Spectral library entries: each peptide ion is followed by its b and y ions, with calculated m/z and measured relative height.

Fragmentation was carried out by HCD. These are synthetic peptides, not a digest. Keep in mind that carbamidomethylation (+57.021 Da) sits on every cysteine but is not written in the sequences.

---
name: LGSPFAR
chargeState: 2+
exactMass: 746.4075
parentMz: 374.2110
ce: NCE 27
masses: [171.113, 175.119, 245.642, 258.145, 289.158, 355.198, 393.224, 490.277, 577.309, 634.331]
heights: [389, 81, 642, 123, 127, 4, 289, 814, 358, 999]
ann: ["b2", "y1", "y4²⁺", "b3", "y5²⁺", "b4", "y3", "y4", "y5", "y6"]

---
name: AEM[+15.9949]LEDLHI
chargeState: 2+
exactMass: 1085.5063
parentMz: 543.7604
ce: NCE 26
masses: [132.102, 201.087, 269.161, 348.122, 382.245, 443.721, 461.206, 478.213, 497.272, 508.242, 626.314, 705.276, 739.398, 818.360, 886.434]
heights: [63, 688, 334, 552, 314, 922, 104, 84, 320, 138, 750, 76, 934, 47, 999]
ann: ["y1", "b2", "y2", "b3", "y3", "y7²⁺", "b4", "b8²⁺", "y4", "y8²⁺", "y5", "b6", "y6", "b7", "y7"]

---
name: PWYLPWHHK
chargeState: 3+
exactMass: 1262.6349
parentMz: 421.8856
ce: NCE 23
masses: [147.113, 211.119, 284.139, 284.172, 352.685, 409.227, 421.231, 447.203, 490.759, 559.272, 560.287, 583.798, 607.310, 657.340, 704.363, 817.447, 843.419, 980.478]
heights: [184, 80, 694, 238, 763, 185, 616, 620, 760, 209, 482, 999, 232, 163, 705, 156, 40, 84]
ann: ["y1", "y3²⁺", "b2", "y2", "y5²⁺", "y6²⁺", "y3", "b3", "y7²⁺", "b8²⁺", "b4", "y8²⁺", "y4", "b5", "y5", "y6", "b6", "b7"]

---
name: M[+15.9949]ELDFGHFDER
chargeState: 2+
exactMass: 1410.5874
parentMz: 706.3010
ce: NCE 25
masses: [175.119, 277.085, 304.162, 352.162, 380.672, 390.169, 419.188, 454.206, 505.196, 511.720, 566.257, 568.262, 619.245, 632.783, 652.265, 703.316, 709.286, 760.337, 846.345, 907.406, 993.413, 1022.433, 1108.440, 1135.517, 1237.483, 1264.559]
heights: [126, 360, 999, 12, 8, 273, 107, 68, 278, 41, 198, 255, 6, 36, 72, 189, 41, 401, 90, 391, 47, 415, 362, 208, 30, 32]
ann: ["y1", "b2", "y2", "y5²⁺", "y6²⁺", "b3", "y3", "y7²⁺", "b4", "y8²⁺", "y4", "y9²⁺", "b10²⁺", "y10²⁺", "b5", "y5", "b6", "y6", "b7", "y7", "b8", "y8", "b9", "y9", "b10", "y10"]

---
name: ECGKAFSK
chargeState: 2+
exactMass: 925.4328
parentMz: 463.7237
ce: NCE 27
masses: [147.113, 234.145, 290.081, 399.202, 452.250, 637.367, 780.334]
heights: [726, 503, 311, 473, 429, 999, 263]
ann: ["y1", "y2", "b2", "y7²⁺", "y4", "y6", "b7"]

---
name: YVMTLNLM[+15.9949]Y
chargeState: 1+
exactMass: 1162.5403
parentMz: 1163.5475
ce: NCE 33
masses: [182.081, 263.139, 329.117, 394.180, 442.201, 495.227, 608.311, 722.354, 835.438]
heights: [25, 999, 779, 247, 242, 377, 95, 131, 218]
ann: ["y1", "b2", "y2", "b3", "y3", "b4", "b5", "b6", "b7"]